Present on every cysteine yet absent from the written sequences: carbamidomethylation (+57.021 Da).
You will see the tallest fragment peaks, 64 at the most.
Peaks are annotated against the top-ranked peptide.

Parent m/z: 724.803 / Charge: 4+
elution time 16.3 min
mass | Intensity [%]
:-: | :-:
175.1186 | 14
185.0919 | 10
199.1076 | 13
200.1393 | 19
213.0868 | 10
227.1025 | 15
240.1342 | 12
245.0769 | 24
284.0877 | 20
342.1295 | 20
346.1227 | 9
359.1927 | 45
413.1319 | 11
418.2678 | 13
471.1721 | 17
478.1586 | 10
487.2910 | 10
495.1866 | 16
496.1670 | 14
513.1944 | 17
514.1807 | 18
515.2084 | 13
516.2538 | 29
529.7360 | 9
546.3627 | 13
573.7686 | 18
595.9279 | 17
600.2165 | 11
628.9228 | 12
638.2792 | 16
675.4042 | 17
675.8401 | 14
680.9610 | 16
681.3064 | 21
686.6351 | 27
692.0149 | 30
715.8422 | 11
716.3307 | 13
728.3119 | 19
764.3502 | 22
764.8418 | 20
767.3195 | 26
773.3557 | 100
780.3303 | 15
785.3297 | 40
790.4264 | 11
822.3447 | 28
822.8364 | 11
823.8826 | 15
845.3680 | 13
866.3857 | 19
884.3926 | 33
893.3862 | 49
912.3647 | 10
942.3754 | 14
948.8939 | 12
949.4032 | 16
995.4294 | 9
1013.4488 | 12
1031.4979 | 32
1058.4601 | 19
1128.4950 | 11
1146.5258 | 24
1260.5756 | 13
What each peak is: 359.1927 -> y3 +PDK, 487.2910 -> y4 +K, 942.3754 -> y15^2, 785.3297 -> b7, 884.3926 -> b8 +V, 1013.4488 -> b9 +E, 1058.4601 -> y9-98, 529.7360 -> y9-98^2, 780.3303 -> y13-98^2, 893.3862 -> y15-98^2, 638.2792 -> b6-18, 767.3195 -> b7-18, 866.3857 -> b8-18, 995.4294 -> b9-18, 342.1295 -> internal-PED, 471.1721 -> internal-PEDE, 600.2165 -> internal-PEDEE, 728.3119 -> internal-PEDEEK
Sequence: EGKPEDEVEPEDEEKS[Phospho]DEEEKPDK
How sure: high
Elemental formula: C115H179N28O57P | Monoisotopic mass: 2895.1706 Da | Cleavages seen: 5 of 23 | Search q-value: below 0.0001 | Protein match: Transcription elongation factor A (SII)-like 6 (Tceal6, Q9DB24) | Observed mass: 2895.183 Da

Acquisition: Organism: Mus musculus. Proteolysis was carried out with trypsin. How were the spectra acquired? On Orbitrap Fusion Lumos, using HCD.